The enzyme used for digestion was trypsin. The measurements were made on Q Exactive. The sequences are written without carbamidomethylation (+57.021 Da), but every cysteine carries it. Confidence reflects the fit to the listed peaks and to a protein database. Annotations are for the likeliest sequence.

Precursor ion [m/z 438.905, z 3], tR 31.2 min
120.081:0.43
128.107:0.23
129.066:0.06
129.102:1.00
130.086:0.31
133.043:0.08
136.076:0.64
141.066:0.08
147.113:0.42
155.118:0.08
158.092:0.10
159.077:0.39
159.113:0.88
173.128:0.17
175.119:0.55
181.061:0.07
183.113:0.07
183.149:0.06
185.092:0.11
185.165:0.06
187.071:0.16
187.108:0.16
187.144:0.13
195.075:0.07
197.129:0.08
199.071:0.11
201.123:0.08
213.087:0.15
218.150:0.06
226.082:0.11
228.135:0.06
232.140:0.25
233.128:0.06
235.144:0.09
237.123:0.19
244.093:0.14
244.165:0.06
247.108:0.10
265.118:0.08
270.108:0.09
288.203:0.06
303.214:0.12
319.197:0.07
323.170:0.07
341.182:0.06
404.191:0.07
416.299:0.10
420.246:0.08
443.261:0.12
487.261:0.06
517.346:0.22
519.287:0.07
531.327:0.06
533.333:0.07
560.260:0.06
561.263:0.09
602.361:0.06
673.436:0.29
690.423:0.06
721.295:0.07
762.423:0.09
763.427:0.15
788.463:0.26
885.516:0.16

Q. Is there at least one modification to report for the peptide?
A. No, nothing to report.

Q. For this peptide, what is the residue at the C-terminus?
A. R, arginine.

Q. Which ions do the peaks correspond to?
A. {"y1": 175.119, "y2": 288.203, "y3": 416.299, "y4": 531.327, "y6": 788.463, "b2": 265.118, "y1-NH3": 158.092, "b2-H2O": 247.108, "a2": 237.123, "imm. Y": 136.076}

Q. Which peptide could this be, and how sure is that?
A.
- TYVYEKDKLR 99%